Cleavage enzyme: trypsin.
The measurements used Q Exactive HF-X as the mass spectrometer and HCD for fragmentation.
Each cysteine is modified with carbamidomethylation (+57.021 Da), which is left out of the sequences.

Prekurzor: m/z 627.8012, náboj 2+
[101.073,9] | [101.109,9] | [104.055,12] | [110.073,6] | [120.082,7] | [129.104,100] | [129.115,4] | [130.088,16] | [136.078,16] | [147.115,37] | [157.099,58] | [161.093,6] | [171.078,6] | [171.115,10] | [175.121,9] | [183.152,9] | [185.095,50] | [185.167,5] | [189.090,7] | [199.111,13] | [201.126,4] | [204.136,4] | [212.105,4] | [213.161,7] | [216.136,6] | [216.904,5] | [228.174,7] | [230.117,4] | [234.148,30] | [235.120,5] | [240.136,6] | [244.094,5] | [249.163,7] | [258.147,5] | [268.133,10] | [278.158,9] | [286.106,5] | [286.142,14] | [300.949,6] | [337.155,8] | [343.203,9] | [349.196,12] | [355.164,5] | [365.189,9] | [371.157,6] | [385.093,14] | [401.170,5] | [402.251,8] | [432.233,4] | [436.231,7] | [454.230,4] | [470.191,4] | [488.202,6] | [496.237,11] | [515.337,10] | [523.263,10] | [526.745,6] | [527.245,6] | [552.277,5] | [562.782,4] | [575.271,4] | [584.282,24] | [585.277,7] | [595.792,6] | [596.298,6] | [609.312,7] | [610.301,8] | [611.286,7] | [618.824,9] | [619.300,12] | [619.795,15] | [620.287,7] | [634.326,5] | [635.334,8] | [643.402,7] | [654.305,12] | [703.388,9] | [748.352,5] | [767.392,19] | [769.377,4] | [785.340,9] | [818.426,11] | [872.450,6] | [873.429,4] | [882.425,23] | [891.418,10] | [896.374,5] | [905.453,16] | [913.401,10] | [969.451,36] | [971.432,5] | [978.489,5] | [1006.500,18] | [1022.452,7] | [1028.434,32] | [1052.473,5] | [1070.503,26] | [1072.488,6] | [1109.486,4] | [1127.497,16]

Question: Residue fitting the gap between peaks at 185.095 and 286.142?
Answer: The interval measures 101.047 and matches threonine (T), residue mass 101.048.

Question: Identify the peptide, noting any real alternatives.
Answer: SPTSDGTLM(ox)AMK
Conf.: very high, 98%

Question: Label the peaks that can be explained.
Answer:
  101.109 imm. K
  104.055 imm. M
  129.104 y1-H2O+
  130.088 y1-NH3+
  147.115 y1+
  157.099 a2+
  185.095 b2+
  258.147 a3+
  268.133 b3-H2O+
  278.158 y2+
  286.142 b3+
  349.196 y3+
  355.164 b4-H2O+
  401.170 PTSD internal
  432.233 y4-CH4SO+
  470.191 b5-H2O+
  488.202 b5+
  496.237 y4+
  526.745 y10-H2O++
  527.245 y10-NH3++
  575.271 y11-H2O++
  584.282 y11++
  609.312 y5+
  703.388 y7-CH4SO+
  767.392 y7+
  882.425 y8+
  905.453 y9-CH4SO+
  969.451 y9+
  1006.500 y10-CH4SO+
  1070.503 y10+

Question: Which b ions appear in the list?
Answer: b2, b3 and b5.

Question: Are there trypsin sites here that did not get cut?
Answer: Count: 0.

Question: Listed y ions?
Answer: y1, y2, y3, y4, y5, y7, y8, y9, y10 and y11.